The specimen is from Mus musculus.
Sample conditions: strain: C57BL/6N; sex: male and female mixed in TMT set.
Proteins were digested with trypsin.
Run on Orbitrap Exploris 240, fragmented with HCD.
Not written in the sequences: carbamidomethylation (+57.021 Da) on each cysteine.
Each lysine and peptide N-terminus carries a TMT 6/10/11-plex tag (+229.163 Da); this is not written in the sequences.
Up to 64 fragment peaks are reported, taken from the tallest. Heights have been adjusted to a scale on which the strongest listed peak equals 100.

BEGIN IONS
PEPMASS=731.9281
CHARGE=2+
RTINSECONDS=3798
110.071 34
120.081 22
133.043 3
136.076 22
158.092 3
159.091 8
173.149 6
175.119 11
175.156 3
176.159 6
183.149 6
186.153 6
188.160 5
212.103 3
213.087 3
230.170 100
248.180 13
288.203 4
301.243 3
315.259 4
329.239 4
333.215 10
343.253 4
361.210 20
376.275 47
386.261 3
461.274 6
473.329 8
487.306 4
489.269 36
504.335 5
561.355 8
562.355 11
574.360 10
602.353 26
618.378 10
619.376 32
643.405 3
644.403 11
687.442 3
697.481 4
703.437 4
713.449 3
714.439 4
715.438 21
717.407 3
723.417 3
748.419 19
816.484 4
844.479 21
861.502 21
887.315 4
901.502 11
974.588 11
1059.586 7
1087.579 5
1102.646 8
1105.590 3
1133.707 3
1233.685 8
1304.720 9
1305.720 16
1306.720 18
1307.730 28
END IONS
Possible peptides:
1. MQILEGWK - 99%
Modifications: only the fixed ones | Elemental formula: C62[13C]8H113N13[15N]2O16S | Calculated mass: 1461.8420 Da | Precursor error: -0.2 ppm | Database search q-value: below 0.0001 | Organism: Mus musculus | Neutral mass: 1461.842 Da | Residues the ladder does not order: none
Annotated peaks:
376.275: y1+ +K
562.355: y2+ +W
619.376: y3+ +G
748.419: y4+ +E
861.502: y5+ +L
974.588: y6+ +I
1102.646: y7+ +Q
361.210: b1+ +M
489.269: b2+ +Q
602.353: b3+ +I
715.438: b4+ +L
844.479: b5+ +E
901.502: b6+ +G
1087.579: b7+ +W
333.215: a1+
461.274: a2+
574.360: a3+
687.442: a4+
816.484: a5+
1059.586: a7+
723.417: prec-NH3++
159.091: immonium W
230.170: tag ion